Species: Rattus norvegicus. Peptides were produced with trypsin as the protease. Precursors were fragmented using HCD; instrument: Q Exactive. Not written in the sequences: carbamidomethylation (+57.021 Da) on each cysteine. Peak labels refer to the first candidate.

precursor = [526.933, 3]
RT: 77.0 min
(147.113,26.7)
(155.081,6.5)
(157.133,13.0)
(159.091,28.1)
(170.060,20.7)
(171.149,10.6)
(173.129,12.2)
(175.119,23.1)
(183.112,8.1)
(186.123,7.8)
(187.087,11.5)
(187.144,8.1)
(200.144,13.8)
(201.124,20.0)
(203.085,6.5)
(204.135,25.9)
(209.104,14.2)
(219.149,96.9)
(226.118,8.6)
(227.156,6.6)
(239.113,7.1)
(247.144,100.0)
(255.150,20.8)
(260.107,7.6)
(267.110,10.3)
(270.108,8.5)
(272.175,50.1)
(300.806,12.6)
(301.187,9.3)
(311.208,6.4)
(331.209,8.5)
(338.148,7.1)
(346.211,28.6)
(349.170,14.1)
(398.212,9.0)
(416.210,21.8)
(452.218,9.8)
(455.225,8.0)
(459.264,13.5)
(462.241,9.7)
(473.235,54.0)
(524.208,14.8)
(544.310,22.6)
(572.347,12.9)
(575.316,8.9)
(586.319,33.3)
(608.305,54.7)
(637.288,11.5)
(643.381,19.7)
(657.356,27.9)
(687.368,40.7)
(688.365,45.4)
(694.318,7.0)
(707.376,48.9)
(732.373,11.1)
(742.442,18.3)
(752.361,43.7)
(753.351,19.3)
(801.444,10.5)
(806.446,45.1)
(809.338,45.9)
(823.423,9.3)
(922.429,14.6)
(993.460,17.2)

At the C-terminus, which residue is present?
Residue: lysine (K).

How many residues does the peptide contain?
16 residues.

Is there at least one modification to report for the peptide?
None to report.

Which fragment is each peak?
147.113 is y1; 204.135 is y2; 416.210 is y4; 473.235 is y5; 586.319 is y6; 657.356 is y7; 209.104 is b2; 338.148 is b3; 524.208 is b5; 637.288 is b6; 694.318 is b7; 809.338 is b8; 922.429 is b9; 993.460 is b10; 186.123 is y2-H2O; 455.225 is y5-H2O; 270.108 is GPD internal

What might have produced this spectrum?
AHEGEIGDLALGPDGK 0.99
Probably mixed in: VFVVGVGM(ox)TK/2 at m/z 526.79, with 247.144 is b2; 346.211 is b3; 452.218 is y4; 608.305 is y6; 707.376 is y7; 806.446 is y8